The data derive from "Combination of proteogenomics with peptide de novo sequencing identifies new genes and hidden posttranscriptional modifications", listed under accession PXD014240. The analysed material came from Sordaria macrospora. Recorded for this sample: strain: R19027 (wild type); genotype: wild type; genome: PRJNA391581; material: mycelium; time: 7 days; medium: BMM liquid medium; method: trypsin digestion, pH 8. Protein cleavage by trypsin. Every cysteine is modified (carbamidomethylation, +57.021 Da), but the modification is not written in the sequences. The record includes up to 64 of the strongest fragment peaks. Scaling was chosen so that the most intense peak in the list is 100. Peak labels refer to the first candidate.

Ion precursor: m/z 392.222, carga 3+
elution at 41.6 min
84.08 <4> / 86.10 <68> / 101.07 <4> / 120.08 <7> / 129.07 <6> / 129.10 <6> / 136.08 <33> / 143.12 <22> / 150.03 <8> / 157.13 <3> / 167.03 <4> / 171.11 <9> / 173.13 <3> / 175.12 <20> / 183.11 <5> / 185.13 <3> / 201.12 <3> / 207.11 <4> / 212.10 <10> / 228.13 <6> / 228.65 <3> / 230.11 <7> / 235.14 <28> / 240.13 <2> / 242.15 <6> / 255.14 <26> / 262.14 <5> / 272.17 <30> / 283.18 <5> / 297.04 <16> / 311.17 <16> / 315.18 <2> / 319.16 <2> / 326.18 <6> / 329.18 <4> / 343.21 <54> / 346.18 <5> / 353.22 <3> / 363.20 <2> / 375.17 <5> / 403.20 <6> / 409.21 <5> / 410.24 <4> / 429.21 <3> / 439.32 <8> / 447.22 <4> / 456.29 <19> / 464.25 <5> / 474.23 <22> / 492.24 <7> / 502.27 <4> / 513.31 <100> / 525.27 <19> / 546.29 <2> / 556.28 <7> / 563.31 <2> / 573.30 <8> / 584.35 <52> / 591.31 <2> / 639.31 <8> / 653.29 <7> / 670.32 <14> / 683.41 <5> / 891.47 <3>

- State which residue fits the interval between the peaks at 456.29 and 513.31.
  The gap amounts to 57.02; the matching residue is glycine (G) at residue mass 57.02.

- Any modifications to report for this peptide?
  No reportable modification.

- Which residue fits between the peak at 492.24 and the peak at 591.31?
  The observed gap, 99.07, agrees with the residue mass of valine (V), 99.07.

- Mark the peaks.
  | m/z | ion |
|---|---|
| 175.12 | y1 |
| 272.17 | y2 |
| 343.21 | y3 |
| 456.29 | y4 |
| 228.65 | y4++ |
| 513.31 | y5 |
| 584.35 | y6 |
| 683.41 | y7 |
| 492.24 | b5 |
| 591.31 | b6 |
| 255.14 | y2-NH3 |
| 326.18 | y3-NH3 |
| 474.23 | b5-H2O |
| 573.30 | b6-H2O |
| 235.14 | a2 |
| 464.25 | a5 |
| 101.07 | internal-GA-CO |
| 129.07 | internal-GA |
| 143.12 | internal-VA-CO |
| 157.13 | internal-LA-CO |
| 171.11 | internal-VA |
| 173.13 | internal-TV-CO |
| 183.11 | internal-TV-H2O |
| 185.13 | internal-LA |
| 201.12 | internal-TV |
| 212.10 | internal-GAT-H2O |
| 228.13 | internal-VGA |
| 230.11 | internal-GAT |
| 242.15 | internal-AGL |
| 329.18 | internal-VGAT |
| 86.10 | imm. L/I |
| 136.08 | imm. Y |

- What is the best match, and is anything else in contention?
  YVGATVAGLAPR
Match confidence: 99%

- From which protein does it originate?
  3-ketoacyl-CoA thiolase (SMACR_07268, A0A8S8ZS70), residues 297 to 308.